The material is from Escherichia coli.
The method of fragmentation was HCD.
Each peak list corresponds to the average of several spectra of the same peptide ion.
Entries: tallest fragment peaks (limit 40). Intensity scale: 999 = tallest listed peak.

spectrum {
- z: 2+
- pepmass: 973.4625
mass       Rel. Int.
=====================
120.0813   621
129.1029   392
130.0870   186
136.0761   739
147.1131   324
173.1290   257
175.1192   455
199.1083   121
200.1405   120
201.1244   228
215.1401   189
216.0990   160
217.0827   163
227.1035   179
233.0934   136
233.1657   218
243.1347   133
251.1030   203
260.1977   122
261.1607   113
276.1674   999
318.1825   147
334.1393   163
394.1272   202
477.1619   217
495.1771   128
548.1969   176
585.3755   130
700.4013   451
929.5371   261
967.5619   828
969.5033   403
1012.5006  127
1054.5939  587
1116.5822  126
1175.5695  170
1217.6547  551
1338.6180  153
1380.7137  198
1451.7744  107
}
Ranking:
- TN[Deamidated]YDAYYSPGLPLVDTR (very strong)
Molecular formula: C88H128N20O30
Theoretical neutral mass: 1944.9105 Da
Bond coverage: 9 of 16
Fragment annotation:
y2: 276.1674
y9: 967.5619
imm Y: 136.0761
y10: 1054.5939
y11: 1217.6547
y1: 175.1192
y6: 700.4013
b4-H2O: 477.1619
int. YS: 251.1030
int. N[Deamidated]YD: 394.1272
y12: 1380.7137
b5-H2O: 548.1969
b2: 217.0827
int. YS-H2O: 233.0934
b4: 495.1771